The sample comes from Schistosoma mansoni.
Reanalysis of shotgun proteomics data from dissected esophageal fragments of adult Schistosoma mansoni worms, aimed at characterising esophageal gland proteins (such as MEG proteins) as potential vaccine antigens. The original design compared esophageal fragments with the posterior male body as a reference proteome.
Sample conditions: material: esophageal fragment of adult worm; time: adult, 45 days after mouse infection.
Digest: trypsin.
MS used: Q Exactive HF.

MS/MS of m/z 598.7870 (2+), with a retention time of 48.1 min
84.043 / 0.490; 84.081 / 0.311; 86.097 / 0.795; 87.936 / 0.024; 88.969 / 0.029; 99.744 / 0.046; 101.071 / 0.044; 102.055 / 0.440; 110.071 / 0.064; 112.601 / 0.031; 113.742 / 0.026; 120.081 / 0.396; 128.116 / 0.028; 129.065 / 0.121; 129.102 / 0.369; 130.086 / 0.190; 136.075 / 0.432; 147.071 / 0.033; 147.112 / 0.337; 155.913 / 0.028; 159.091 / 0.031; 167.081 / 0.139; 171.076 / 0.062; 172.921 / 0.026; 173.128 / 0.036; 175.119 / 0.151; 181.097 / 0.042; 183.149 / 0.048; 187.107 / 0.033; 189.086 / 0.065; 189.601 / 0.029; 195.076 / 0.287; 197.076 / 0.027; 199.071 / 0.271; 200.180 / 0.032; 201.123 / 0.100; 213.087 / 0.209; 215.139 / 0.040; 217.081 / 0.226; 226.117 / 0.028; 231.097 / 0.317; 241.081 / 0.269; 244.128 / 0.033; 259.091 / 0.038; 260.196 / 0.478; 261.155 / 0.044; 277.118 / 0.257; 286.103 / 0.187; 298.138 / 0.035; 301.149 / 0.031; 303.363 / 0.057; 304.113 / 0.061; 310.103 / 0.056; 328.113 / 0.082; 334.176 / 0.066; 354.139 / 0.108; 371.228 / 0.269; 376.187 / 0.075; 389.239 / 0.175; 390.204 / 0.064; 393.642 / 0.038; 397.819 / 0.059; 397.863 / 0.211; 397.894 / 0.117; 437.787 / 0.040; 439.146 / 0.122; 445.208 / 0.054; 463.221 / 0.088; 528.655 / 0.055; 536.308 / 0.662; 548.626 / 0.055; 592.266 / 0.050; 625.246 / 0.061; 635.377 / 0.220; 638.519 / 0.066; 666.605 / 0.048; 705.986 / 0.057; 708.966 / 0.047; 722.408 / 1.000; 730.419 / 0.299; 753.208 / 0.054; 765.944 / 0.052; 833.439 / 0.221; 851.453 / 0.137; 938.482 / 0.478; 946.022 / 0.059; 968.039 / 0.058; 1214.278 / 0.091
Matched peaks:
- 147.112: y1 +K
- 260.196: y2 +L
- 389.239: y3 +E
- 536.308: y4 +F
- 635.377: y5 +V
- 722.408: y6 +S
- 851.453: y7 +E
- 938.482: y8 +S
- 259.091: b2 +EE
- 129.102: y1-H2O
- 130.086: y1-NH3
- 371.228: y3-H2O
- 833.439: y7-H2O
- 241.081: b2-H2O
- 328.113: b3-H2O
- 102.055: a1
- 231.097: a2
- 187.107: internal SV
- 189.086: internal ES-CO
- 199.071: internal ES-H2O
- 217.081: internal ES
- 277.118: internal FE
- 286.103: internal SES-H2O
- 304.113: internal SES
- 334.176: internal SVF
- 376.187: internal VFE
- 390.204: internal FEL
- 463.221: internal ESVF
- 84.043: immonium E-H2O
- 84.081: immonium K-NH3
- 86.097: immonium L/I
- 120.081: immonium F
Peptide: EESESVFELK
Assignment confidence: secure, 99%
Modified residues: none; Molecular formula: C52H81N11O21; Calculated mass: 1195.5608 Da; Matched intensity: 68%; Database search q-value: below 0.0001; Organism: Schistosoma mansoni